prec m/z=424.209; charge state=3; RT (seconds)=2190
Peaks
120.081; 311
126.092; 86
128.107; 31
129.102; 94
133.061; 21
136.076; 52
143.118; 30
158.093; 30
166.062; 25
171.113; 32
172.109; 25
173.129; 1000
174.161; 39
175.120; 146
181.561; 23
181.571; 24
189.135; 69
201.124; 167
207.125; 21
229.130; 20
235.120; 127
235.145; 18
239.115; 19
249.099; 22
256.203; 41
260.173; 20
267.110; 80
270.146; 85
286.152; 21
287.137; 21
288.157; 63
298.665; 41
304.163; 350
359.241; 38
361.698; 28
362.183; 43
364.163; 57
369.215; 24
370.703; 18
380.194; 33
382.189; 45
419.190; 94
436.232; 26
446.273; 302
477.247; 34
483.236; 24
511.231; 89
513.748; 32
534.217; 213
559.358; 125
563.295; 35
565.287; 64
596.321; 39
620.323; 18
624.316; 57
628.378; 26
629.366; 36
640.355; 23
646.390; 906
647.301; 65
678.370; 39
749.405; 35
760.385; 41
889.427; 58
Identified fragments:
175.120	y1
304.163	y2
419.190	y3
534.217	y4
647.301	y5
760.385	y6
889.427	y7
513.748	y8^2
382.189	b3
511.231	b4
624.316	b5
158.093	y1-NH3
286.152	y2-H2O
287.137	y2-NH3
483.236	a4
596.321	a5
362.183	int(HEL-H2O)
364.163	int(PHE)
380.194	int(HEL)
477.247	int(PHEL)
120.081	Imm-F
Sequence: FPHELIDDER (confidence 0.99)
Elemental formula: C56H83N15O19
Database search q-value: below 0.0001
Protein: Protein SHQ1 (SHQ1, P40486)
Precursor neutral mass: 1269.605 Da
Residues whose order the peaks leave open: F1-P2

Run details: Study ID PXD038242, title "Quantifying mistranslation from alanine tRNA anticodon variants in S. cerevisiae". The sample was obtained from Saccharomyces cerevisiae. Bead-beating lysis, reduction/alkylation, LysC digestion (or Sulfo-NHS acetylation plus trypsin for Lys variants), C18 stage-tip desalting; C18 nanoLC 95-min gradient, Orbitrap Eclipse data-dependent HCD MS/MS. The sample: material: cells; medium: medium lacking leucine and uracil. Protein digestion was performed with trypsin. MS/MS on Orbitrap Eclipse, fragmentation by HCD.